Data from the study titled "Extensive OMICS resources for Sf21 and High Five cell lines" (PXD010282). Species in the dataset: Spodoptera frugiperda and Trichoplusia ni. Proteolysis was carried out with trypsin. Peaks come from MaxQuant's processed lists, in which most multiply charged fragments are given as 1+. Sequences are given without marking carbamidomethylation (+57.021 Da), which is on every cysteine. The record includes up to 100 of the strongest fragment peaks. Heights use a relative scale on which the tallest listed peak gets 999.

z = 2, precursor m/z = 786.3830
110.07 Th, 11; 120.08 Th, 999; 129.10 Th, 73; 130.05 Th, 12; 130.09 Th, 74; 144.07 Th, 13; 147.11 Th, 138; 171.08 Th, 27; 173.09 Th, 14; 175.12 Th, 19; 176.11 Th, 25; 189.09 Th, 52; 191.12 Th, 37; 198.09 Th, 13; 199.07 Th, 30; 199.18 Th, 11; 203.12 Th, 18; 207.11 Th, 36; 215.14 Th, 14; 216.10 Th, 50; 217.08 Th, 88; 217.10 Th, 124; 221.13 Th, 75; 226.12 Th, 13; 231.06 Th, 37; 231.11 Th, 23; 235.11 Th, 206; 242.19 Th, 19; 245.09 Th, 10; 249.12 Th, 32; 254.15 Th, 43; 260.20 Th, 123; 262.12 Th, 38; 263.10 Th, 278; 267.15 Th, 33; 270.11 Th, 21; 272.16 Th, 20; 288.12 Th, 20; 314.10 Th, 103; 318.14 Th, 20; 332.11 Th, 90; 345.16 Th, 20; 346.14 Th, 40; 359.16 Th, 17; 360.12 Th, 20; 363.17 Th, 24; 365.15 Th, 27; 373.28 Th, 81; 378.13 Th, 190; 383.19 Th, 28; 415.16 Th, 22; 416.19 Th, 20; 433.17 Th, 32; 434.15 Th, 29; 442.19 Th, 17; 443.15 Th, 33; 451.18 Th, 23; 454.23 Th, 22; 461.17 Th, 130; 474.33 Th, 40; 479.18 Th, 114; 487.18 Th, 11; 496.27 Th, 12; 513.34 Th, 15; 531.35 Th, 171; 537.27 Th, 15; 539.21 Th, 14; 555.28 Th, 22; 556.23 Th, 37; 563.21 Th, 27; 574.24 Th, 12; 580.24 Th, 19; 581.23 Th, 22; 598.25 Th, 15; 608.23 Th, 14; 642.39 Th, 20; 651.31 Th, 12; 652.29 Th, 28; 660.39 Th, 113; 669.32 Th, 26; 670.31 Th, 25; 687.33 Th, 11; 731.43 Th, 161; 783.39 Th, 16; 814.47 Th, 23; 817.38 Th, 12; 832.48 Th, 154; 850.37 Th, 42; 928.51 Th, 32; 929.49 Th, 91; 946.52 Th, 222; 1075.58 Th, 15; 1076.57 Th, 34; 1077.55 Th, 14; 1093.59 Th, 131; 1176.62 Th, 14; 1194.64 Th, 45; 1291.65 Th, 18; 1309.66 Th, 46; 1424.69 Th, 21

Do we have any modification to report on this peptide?
No modifications to list.

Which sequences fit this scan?
FDDTFNTAEGTLLK (firm)

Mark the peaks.
mz,ion
120.08,immonium F
129.10,y1-H2O
130.09,y1-NH3
147.11,y1
173.09,internal TA
189.09,internal DT-CO
198.09,internal NT-H2O
199.07,internal DT-H2O
215.14,internal TL
216.10,internal NT
217.08,internal DT
221.13,internal TF-CO
231.06,internal DD
231.11,internal TF-H2O
235.11,a2
242.19,y2-H2O
245.09,b2-H2O
249.12,internal TF
254.15,internal GTL-H2O
260.20,y2
262.12,internal FN
263.10,b2
270.11,internal EGT-H2O
272.16,internal GTL
288.12,internal EGT
314.10,internal DDT-H2O
332.11,internal DDT
345.16,internal TFN-H2O
359.16,internal TAEG
360.12,b3-H2O
363.17,internal TFN
373.28,y3
378.13,b3
451.18,a4
461.17,b4-H2O
474.33,y4
479.18,b4
513.34,y5-H2O
531.35,y5
608.23,b5-H2O
660.39,y6
731.43,y7
814.47,y8-H2O
832.48,y8
928.51,y9-H2O
929.49,y9-NH3
946.52,y9
1075.58,y10-H2O
1076.57,y10-NH3
1093.59,y10
1176.62,y11-H2O
1194.64,y11
1291.65,y12-H2O
1309.66,y12
1424.69,y13